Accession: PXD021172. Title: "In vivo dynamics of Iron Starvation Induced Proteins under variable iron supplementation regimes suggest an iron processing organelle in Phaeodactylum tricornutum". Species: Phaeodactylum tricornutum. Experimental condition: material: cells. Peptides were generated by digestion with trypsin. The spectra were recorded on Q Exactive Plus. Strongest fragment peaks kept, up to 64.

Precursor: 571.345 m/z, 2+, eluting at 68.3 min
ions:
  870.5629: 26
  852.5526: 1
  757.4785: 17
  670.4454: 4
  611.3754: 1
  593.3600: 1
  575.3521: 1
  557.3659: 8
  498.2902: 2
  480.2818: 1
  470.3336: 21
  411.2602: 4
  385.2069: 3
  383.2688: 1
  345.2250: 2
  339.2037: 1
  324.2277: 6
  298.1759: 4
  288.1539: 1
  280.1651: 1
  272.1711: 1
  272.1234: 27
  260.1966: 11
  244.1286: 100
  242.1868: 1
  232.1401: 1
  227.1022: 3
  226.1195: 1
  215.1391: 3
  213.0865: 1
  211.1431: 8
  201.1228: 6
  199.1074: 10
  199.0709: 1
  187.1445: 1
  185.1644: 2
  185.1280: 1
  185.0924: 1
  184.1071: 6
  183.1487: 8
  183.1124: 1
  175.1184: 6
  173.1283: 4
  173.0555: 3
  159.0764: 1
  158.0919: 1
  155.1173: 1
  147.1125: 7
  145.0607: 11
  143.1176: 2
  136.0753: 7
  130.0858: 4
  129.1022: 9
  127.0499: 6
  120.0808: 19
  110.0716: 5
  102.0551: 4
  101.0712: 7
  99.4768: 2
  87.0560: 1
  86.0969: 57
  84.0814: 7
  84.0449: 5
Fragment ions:
244.13 → a2
86.10 → imm(L/I)
272.12 → b2
870.56 → y8
470.33 → y4
757.48 → y7
145.06 → a1
260.20 → y2
129.10 → y1-H2O
557.37 → y5
183.15 → internal PI-CO
211.14 → internal PI
84.08 → imm(K-NH3)
147.11 → y1
324.23 → internal PIL
201.12 → internal LS
298.18 → internal LSP
411.26 → internal LSPI
130.09 → y1-NH3
670.45 → y6
173.13 → internal LS-CO
173.06 → b1
385.21 → b3
288.15 → internal SLS
183.11 → internal LS-H2O
852.55 → y8-H2O
242.19 → y2-H2O
280.17 → internal LSP-H2O
185.09 → internal SP
Peptide call: (+57.02)-DVLSLSPILK (prob. 55%); else D(+57.02)VLSLSPILK (prob. 30%)
The doubt is over which residue is modified.
Source protein: Uncharacterized protein (PHATR_43934, B5Y4T6)